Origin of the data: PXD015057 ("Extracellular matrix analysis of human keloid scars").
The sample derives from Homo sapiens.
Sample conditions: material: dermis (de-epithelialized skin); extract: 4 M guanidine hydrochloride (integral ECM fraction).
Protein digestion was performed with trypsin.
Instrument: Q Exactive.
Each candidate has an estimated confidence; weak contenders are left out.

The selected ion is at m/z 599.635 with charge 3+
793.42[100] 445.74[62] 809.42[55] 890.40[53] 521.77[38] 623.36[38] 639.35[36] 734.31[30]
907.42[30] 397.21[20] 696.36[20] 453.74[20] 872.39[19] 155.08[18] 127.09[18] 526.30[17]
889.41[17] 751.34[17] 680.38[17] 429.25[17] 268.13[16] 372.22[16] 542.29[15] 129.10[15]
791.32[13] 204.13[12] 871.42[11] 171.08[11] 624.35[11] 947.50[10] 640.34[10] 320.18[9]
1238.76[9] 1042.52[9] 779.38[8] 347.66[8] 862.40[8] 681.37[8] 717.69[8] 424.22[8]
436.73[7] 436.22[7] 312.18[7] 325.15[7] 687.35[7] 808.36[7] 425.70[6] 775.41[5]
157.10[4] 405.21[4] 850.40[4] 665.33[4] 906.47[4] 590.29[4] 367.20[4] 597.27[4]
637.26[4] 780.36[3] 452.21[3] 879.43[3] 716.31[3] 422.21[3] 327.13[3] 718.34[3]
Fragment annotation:
- y2+, 204.13
- y4+, 372.22
- y5+, 429.25
- y6+, 542.29
- y7+, 639.35
- y7++, 320.18
- y8+, 696.36
- y9+, 793.42
- y9++, 397.21
- y10++, 445.74
- y11+, 947.50
- y16++, 687.35
- b2+, 157.10
- b4+, 367.20
- b5+, 424.22
- b8+, 665.33
- b9+, 779.38
- b10+, 850.40
- b11+, 907.42
- b7-H2O+, 590.29
- b11-H2O+, 889.41
- b11-NH3+, 890.40
- a2+, 129.10
- a11+, 879.43
- internal GP-CO, 127.09
- internal GP, 155.08
- internal P[Oxidation]G, 171.08
- internal GPP[Oxidation], 268.13
- internal GPP[Oxidation]G, 325.15
- internal PGPP[Oxidation]G, 422.21
- internal PP[Oxidation]GPA, 436.22
- internal PP[Oxidation]GPS, 452.21
Candidate: VGPP[Oxidation]GPSGNAGPPGPP[Oxidation]GPAGK
P(correct): 0.50
Alternative assignments: VGPP[Oxidation]GPSGNAGPP[Oxidation]GPPGPAGK (prob. 0.20)
Same sequence; the site is what is uncertain.